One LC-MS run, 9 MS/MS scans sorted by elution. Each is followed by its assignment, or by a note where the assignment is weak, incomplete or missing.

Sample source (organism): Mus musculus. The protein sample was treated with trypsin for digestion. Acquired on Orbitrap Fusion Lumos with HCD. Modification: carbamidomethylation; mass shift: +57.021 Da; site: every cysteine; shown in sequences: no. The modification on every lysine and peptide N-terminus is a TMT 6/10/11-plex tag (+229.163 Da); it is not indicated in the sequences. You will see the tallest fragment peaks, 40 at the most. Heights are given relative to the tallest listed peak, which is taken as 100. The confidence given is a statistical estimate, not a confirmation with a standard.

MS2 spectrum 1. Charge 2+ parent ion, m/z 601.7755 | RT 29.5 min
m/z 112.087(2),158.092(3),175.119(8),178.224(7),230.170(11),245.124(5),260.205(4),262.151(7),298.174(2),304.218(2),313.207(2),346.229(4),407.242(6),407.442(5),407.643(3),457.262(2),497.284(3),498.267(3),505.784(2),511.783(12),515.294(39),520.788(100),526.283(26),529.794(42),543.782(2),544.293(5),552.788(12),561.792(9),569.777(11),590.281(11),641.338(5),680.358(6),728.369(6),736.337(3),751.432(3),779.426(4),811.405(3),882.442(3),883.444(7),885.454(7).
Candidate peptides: {"M[Oxidation]SGS[Phospho]PGVSR": 0.95}
PTMs: oxidation on M1 and phosphorylation on S4; Error: -0.1 ppm; Matched intensity: 32%; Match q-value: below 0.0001; From protein: Splicing factor, suppressor of white-apricot homolog (Sfswap, Q3USH5)
Peak labels: Imm-R-NH3 at 112.087; y(1)-NH3 at 158.092; y(1) at 175.119; tag ion at 230.170; y(2)-NH3 at 245.124; y(2) at 262.151; b(3)-CH4SO at 457.262; y(5)-H2O at 497.284; y(5)-NH3 at 498.267; y(5) at 515.294; parent-H3PO4²⁺ at 552.788; parent-CH4SO²⁺ at 569.777; b(4)-H3PO4 at 590.281; y(7)-H3PO4 at 641.338; y(8)-H3PO4 at 728.369

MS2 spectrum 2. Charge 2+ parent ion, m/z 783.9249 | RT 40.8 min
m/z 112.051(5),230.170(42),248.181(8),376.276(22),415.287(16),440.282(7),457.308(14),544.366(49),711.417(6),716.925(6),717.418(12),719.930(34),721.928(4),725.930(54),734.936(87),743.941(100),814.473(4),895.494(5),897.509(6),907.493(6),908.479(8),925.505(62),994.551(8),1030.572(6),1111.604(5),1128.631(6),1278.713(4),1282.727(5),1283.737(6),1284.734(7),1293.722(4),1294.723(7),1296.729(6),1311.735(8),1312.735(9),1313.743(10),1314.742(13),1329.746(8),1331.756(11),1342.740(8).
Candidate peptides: {"ARPGSGST[Phospho]PAK": 0.65, "ARPGSGS[Phospho]TPAK": 0.10, "ARPGS[Phospho]GSTPAK": 0.10}
The fragments leave the site open.
From protein: U3 small nucleolar RNA-associated protein 18 homolog (Utp18, Q5SSI6)
Peak labels (top candidate): tag ion at 230.170; y(1) at 376.276; b(2)-NH3 at 440.282; b(2) at 457.308; y(3) at 544.366; parent-H3PO4²⁺ at 734.936; b(8)-H3PO4 at 925.505

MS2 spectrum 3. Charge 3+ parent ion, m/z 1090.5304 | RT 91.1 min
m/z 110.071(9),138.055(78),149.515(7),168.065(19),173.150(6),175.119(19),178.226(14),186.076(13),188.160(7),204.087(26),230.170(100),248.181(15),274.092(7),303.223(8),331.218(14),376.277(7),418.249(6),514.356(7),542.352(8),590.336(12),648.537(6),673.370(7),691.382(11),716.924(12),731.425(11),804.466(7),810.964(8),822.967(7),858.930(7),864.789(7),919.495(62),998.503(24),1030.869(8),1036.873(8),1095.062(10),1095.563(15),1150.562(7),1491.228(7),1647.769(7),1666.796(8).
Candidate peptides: {"TSTATIDPSKPSPESM[Oxidation]S[Phospho]PNSSHTLSR": 0.70, "TSTATIDPSKPSPES[Phospho]M[Oxidation]SPNSSHTLSR": 0.15}
The fragments leave the site open.
From protein: Ribosomal RNA-processing protein 8 (Rrp8, Q9DB85)
Peak labels (top candidate): Imm-H at 110.071; y(1) at 175.119; tag ion at 230.170; a(1) at 303.223; b(1) at 331.218; b(2) at 418.249; internal PSK at 542.352; b(4) at 590.336; b(5)-H2O at 673.370; b(5) at 691.382; b(6) at 804.466; b(12)²⁺ at 822.967; b(7) at 919.495; y(9) at 998.503

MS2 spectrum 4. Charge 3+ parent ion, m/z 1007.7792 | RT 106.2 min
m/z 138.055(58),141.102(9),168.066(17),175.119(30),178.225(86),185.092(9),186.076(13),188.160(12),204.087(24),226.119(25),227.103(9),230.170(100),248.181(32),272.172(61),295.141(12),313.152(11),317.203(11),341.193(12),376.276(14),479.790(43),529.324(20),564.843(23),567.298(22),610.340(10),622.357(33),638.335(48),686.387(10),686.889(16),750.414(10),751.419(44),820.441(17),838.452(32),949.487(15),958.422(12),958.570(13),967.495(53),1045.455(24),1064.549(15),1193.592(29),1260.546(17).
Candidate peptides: {"SYSALSEPEPQSSASQSSGASEADS[Phospho]PR": 0.95}
PTMs: phosphorylation on S25; Error: +2.3 ppm; Matched intensity: 58%; From protein: Mediator of DNA damage checkpoint protein 1 (Mdc1, Q5PSV9)
Peak labels: y(1) at 175.119; internal PQ at 226.119; internal EP at 227.103; tag ion at 230.170; y(2) at 272.172; internal PQS-H2O at 295.141; internal PQS at 313.152; b(1) at 317.203; y(3)-H3PO4 at 341.193; b(3) at 567.298; a(4) at 610.340; b(4) at 638.335; b(5) at 751.419; b(6)-H2O at 820.441; b(6) at 838.452; b(7)-H2O at 949.487; y(10)-H3PO4 at 958.422; b(7) at 967.495; y(11)-H3PO4 at 1045.455; b(8) at 1064.549; b(9) at 1193.592; y(13)-H3PO4 at 1260.546

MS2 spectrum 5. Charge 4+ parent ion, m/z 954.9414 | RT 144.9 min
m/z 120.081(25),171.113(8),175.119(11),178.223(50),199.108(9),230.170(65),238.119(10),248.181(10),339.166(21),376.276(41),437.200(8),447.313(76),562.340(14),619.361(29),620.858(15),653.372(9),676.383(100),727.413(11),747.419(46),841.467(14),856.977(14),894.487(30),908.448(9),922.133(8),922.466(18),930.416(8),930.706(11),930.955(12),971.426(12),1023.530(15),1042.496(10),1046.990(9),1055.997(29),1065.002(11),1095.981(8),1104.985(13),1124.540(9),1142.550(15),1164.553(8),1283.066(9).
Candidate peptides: {"HRS[Phospho]NS[Phospho]FSDEREFSAPSTPTGTLEFAGGDAK": 0.30, "HRSNSFS[Phospho]DEREFS[Phospho]APSTPTGTLEFAGGDAK": 0.15, "HRSNS[Phospho]FSDEREFS[Phospho]APSTPTGTLEFAGGDAK": 0.10, "HRS[Phospho]NSFSDEREFS[Phospho]APSTPTGTLEFAGGDAK": 0.10}
The fragments leave the site open.
Peak labels (top candidate): Imm-F at 120.081; internal TP-CO at 171.113; internal TP at 199.108; tag ion at 230.170; y(1) at 376.276; b(5)-H3PO4²⁺ at 437.200; y(2) at 447.313; y(3) at 562.340; y(4) at 619.361; y(5) at 676.383; y(6) at 747.419; y(7) at 894.487; b(14)-H3PO4²⁺ at 971.426; y(8) at 1023.530

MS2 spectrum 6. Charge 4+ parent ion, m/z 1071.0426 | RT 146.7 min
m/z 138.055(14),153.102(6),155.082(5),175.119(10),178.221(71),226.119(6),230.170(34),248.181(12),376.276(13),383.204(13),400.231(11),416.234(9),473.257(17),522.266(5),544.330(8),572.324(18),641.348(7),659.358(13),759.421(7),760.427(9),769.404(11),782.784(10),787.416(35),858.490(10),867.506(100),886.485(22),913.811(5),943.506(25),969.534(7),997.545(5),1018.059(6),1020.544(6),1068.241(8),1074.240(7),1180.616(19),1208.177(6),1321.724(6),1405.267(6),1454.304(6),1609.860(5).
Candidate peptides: {"GEGVSQVGPGT[Phospho]PPAPES[Phospho]PRKPISGVQGNDPGISLPQR": 0.60, "GEGVSQVGPGT[Phospho]PPAPESPRKPIS[Phospho]GVQGNDPGISLPQR": 0.20, "GEGVSQVGPGTPPAPES[Phospho]PRKPIS[Phospho]GVQGNDPGISLPQR": 0.10}
The fragments leave the site open.
From protein: 182 kDa tankyrase-1-binding protein (Tnks1bp1, P58871)
Peak labels (top candidate): internal GP at 155.082; y(1) at 175.119; internal PQ at 226.119; tag ion at 230.170; y(3)-NH3 at 383.204; y(3) at 400.231; b(2) at 416.234; b(3) at 473.257; a(4) at 544.330; b(4) at 572.324; b(5)-H2O at 641.348; b(5) at 659.358; a(6) at 759.421; b(6)-H2O at 769.404; b(6) at 787.416; a(7) at 858.490; y(8) at 867.506; b(7) at 886.485; b(8) at 943.506; b(11)-H3PO4 at 1180.616

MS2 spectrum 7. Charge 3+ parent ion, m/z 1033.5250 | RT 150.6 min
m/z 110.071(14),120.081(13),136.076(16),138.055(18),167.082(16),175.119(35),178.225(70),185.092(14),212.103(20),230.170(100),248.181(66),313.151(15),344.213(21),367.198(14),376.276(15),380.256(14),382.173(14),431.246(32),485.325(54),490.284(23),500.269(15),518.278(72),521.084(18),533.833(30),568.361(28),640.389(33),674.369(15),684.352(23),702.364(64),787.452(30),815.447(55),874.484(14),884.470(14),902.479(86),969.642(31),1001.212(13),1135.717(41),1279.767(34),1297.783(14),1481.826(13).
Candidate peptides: {"NSSPSISPNTSFASDGSPS[Phospho]PLGGIKR": 0.90}
PTMs: phosphorylation on S19; Error: +1.4 ppm; Matched intensity: 75%; From protein: 5'-3' exoribonuclease 2 (Xrn2, Q9DBR1)
Peak labels: Imm-F at 120.081; internal SP-H2O at 167.082; y(1) at 175.119; internal SP at 185.092; internal PN at 212.103; tag ion at 230.170; internal PNT at 313.151; b(1) at 344.213; y(5)²⁺ at 380.256; b(2) at 431.246; y(7)²⁺ at 485.325; a(3) at 490.284; b(3)-H2O at 500.269; b(3) at 518.278; y(9)-H3PO4²⁺ at 568.361; y(11)-H3PO4²⁺ at 640.389; a(5) at 674.369; b(5)-H2O at 684.352; b(5) at 702.364; a(6) at 787.452; b(6) at 815.447; a(7) at 874.484; b(7)-H2O at 884.470; b(7) at 902.479; y(7) at 969.642; y(9)-H3PO4 at 1135.717; y(11)-H3PO4 at 1279.767; y(13)-H3PO4 at 1481.826

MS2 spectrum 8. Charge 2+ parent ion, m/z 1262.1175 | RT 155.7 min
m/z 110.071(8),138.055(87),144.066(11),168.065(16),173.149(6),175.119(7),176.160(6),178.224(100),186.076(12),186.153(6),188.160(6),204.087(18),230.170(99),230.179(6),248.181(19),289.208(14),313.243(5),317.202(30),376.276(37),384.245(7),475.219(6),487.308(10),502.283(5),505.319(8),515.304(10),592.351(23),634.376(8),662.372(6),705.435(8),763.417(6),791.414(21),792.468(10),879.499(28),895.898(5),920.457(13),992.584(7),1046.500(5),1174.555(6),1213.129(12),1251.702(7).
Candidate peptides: {"SPTFEEGS[Phospho]QGTTISSLSEK": 0.98}
PTMs: phosphorylation on S8; Error: +0.4 ppm; Matched intensity: 53%; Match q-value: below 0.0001; From protein: Serine-protein kinase ATM (Atm, Q62388)
Peak labels: tag ion at 230.170; a(1) at 289.208; b(1) at 317.202; y(1) at 376.276; internal PTFE at 475.219; a(3) at 487.308; y(2) at 505.319; b(3) at 515.304; y(3) at 592.351; a(4) at 634.376; b(4) at 662.372; y(4) at 705.435; a(5) at 763.417; b(5) at 791.414; y(5) at 792.468; y(6) at 879.499; b(6) at 920.457; y(7) at 992.584; b(8)-H3PO4 at 1046.500; b(9)-H3PO4 at 1174.555; parent-H3PO4²⁺ at 1213.129; y(10) at 1251.702

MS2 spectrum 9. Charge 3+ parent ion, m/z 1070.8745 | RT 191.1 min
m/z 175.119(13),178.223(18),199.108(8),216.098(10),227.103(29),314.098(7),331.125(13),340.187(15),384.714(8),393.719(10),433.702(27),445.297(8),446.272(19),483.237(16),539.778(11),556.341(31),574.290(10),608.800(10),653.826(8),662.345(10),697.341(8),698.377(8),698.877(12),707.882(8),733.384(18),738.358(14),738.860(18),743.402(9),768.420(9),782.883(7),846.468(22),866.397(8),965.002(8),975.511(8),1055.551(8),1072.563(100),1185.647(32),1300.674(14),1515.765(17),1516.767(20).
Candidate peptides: {"TRS[Phospho]PDVISSASTALSQDIPEIASEALSR": 0.85, "T[Phospho]RSPDVISSASTALSQDIPEIASEALSR": 0.15}
The fragments leave the site open.
PTMs: phosphorylation on S3; Error: -0.1 ppm; Matched intensity: 75%; From protein: Enhancer of mRNA-decapping protein 4 (Edc4, Q3UJB9)
Peak labels (top candidate): y(1) at 175.119; internal PE-CO at 199.108; internal SQ at 216.098; internal PE at 227.103; internal SQD at 331.125; internal IPE at 340.187; b(5)-H3PO4²⁺ at 384.714; b(5)²⁺ at 433.702; y(4) at 446.272; b(6)²⁺ at 483.237; b(7)²⁺ at 539.778; b(3)-H3PO4 at 556.341; b(8)-H2O²⁺ at 574.290; y(6) at 662.345; y(7) at 733.384; b(5)-H3PO4 at 768.420; b(13)-H2O²⁺ at 782.883; y(8) at 846.468; b(5) at 866.397; y(9) at 975.511; y(10) at 1072.563; y(11) at 1185.647; y(12) at 1300.674; y(14) at 1515.765; y(14) iso1 at 1516.767